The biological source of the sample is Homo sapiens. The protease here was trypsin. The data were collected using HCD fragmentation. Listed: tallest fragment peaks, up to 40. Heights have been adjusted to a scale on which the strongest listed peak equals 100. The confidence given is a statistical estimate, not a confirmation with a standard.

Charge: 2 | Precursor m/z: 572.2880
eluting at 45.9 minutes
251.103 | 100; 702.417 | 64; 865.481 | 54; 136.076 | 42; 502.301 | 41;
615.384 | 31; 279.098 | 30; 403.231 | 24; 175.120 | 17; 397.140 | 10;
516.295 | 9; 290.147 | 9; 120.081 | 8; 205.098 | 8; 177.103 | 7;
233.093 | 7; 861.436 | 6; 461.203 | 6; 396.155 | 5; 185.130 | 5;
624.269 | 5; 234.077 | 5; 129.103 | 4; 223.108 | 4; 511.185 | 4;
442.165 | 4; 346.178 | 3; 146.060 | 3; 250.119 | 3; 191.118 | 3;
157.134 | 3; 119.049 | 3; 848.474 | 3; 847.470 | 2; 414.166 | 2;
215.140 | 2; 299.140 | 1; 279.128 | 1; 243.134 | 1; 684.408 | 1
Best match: N[Deamidated]YYSLVLDR
Confidence: very strong
Mods: deamidation on N1
Theoretical neutral mass: 1142.5608 Da
Error: +0.6 ppm
Matched intensity: 80%
Protein match: Protocadherin alpha-9 (PCDHA9, Q9Y5H5)
Protein positions: 403-411
Stretches of unproven order: N1-Y2
Interpreted peaks: 251.10 a2, 702.42 y6, 865.48 y7, 136.08 Imm-Y, 502.30 y4, 615.38 y5, 279.10 b2, 403.23 y3, 175.12 y1, 290.15 y2, 624.27 b5-H2O, 511.19 b4-H2O, 442.17 b3, 848.47 y7-H2O 13C, 847.47 y7-H2O, 414.17 a3, 684.41 y6-H2O